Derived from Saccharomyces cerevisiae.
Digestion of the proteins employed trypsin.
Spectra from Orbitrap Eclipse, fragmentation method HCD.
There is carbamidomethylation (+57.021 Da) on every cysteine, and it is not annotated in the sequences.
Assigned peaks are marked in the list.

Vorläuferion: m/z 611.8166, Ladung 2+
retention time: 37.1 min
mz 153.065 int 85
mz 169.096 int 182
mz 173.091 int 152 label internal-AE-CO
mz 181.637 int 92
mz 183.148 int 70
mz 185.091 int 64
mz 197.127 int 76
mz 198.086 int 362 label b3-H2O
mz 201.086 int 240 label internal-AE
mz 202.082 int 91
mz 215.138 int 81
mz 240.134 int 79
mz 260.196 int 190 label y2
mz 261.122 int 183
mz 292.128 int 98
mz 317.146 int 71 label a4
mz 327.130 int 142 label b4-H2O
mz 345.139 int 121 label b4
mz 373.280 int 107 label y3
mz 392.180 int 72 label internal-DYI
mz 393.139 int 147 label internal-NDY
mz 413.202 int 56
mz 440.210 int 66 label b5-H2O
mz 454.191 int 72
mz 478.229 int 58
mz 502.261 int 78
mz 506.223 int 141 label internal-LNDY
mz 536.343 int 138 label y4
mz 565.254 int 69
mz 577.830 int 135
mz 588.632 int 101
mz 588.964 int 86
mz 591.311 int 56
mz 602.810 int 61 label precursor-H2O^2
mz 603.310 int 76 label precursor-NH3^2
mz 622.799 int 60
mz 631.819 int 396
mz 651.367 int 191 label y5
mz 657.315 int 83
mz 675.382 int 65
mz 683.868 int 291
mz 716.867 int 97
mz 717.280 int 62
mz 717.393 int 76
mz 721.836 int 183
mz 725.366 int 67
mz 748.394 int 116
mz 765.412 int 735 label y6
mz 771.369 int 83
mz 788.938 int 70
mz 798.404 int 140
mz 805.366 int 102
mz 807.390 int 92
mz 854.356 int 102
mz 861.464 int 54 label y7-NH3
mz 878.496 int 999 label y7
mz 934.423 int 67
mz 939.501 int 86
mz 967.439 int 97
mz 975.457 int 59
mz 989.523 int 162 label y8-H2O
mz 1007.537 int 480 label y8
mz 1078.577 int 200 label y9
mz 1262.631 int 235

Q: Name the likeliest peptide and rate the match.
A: GSAELNDYILK
Certainty: 0.99

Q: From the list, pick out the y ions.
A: y2, y3, y4, y5, y6, y7, y8 and y9.

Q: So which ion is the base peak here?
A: Peak at m/z 878.496, assigned y7: the last 7 residues (LNDYILK), charge 1+.